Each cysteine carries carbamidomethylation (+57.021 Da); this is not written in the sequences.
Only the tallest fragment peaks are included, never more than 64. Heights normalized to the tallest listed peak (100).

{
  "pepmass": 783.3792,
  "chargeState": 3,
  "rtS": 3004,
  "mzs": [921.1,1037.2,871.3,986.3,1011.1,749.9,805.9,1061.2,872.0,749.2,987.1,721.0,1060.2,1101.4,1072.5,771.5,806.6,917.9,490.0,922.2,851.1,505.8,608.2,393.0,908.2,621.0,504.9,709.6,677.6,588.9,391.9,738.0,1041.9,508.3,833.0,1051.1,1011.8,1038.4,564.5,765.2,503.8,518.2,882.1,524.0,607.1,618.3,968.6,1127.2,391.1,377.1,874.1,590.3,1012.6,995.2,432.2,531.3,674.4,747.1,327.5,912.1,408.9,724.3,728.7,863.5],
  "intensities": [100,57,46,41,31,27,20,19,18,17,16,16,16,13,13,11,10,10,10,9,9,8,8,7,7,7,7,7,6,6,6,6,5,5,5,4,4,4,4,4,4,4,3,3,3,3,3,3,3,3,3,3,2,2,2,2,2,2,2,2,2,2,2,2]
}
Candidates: {"FGATMVMIGSLLAGHDESPGETK": "secure"}
Modifications: none | Elemental formula: C101H162N26O34S2 | Theoretical neutral mass: 2347.1188 Da | Precursor mass error: -1.3 ppm | Cleavages seen: 12 of 22 | Protein match: GMP reductase (guaC, A0A2T5IK28) | Organism: Trichococcus patagoniensis | Observed mass: 2347.116 Da | Order not shown by the fragments: F1-G2, T4-M5, S10-L11, A13-E17, P19-E21, T22-K23
Annotation: 921.1 (y18++) | 1037.2 (y20++) | 871.3 (y17++) | 986.3 (y19++ or b20++) | 749.9 (y15++) | 805.9 (y16++) | 721.0 (y14++) | 1101.4 (y22++ or b22++) | 1072.5 (y21++) | 621.0 (y12++) | 508.3 (b5) | 1051.1 (b21++) | 564.5 (y11++) | 607.1 (b6) | 618.3 (y6) | 531.3 (y5)

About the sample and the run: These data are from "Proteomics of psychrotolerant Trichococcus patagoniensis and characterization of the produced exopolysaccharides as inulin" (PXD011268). Organism: Trichococcus patagoniensis. Sample conditions: strain: DSM 18806T; material: cells; treatment: growth at 30 °C; extract: French press lysate, in-gel tryptic digest; fraction: gel slice c. The digest was prepared with trypsin. Acquisition: CID on LTQ Orbitrap. Low-resolution MS/MS; allow 0.5 m/z on fragment masses.